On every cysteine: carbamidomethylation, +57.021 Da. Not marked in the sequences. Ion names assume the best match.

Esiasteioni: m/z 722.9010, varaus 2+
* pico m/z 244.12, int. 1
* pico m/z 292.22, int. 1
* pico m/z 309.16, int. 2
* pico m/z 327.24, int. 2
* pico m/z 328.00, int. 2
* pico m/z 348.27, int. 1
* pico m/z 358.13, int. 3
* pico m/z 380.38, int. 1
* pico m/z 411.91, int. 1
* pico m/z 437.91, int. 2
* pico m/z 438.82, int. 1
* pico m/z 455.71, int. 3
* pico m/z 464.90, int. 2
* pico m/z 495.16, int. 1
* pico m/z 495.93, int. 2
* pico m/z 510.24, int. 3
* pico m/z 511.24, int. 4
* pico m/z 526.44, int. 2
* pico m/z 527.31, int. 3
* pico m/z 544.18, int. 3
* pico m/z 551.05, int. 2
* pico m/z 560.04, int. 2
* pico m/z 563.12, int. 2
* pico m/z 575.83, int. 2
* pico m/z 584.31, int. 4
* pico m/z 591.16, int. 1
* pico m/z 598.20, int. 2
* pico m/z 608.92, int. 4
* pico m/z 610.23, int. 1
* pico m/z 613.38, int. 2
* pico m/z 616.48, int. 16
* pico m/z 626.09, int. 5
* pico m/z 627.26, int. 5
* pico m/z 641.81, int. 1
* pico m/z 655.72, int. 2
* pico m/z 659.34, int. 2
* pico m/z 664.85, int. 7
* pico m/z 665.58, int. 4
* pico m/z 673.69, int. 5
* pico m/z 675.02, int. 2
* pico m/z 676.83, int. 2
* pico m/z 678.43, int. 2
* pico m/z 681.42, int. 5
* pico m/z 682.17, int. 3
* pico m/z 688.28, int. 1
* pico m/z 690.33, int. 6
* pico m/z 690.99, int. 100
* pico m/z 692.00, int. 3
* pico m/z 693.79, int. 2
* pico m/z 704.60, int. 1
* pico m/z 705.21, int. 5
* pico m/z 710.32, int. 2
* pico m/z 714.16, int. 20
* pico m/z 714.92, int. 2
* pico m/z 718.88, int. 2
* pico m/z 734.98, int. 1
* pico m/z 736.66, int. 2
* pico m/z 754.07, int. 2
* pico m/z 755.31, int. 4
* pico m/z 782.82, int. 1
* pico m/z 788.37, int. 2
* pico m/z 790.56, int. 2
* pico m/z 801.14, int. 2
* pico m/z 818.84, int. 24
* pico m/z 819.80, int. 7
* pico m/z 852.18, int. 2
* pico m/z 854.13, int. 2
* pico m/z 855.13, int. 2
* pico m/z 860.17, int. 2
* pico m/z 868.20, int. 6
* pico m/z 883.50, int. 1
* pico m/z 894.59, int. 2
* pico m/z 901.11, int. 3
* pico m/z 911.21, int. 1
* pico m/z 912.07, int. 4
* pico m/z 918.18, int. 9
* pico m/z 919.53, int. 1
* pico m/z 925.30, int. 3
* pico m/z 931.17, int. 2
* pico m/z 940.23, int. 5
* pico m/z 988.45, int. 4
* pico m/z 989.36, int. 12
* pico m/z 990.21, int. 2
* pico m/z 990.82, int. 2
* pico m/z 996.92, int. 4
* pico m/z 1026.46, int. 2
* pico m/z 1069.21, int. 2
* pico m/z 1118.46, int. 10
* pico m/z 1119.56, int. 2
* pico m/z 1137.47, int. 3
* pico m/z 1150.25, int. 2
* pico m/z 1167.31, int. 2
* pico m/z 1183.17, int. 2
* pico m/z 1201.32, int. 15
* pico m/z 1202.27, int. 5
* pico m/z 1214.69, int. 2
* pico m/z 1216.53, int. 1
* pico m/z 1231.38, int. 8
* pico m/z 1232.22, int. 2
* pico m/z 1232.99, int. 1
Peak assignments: y6 690.99 | y11 2+ 616.48 | b11 1201.32 | y9 989.36 | y10 1118.46 | y8 918.18 | y11 1231.38 | b6 626.09 | b11 13C 1202.27 | b9 988.45 | y6 13C 692.00 | y3 358.13 | y9 13C 990.21 | b7 754.07 | b4-H2O 437.91 | y11 13C 1232.22 | y10 13C 1119.56
Peptide candidates:
* NVLEAVKM(ox)SVNPK [confident]
PTMs: oxidation on M8 | Monoisotopic mass: 1443.7756 Da | Precursor mass error: +8.2 ppm | Intensity explained: 45% | Bonds covered: 9 of 12 | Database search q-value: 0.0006 | From protein: Flotillin-like protein FloA (floA, A0A2T5IAC3) | Location: 119-131 | Taxon: Trichococcus patagoniensis | Order not fixed by the main ion series: N1-V2, M8-S9, P12-K13

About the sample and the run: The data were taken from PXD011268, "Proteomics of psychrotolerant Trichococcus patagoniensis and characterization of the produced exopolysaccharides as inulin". organism=Trichococcus patagoniensis. The sample was digested using trypsin. Setup: LTQ Orbitrap, CID. Fragment m/z values are accurate only to about 0.5.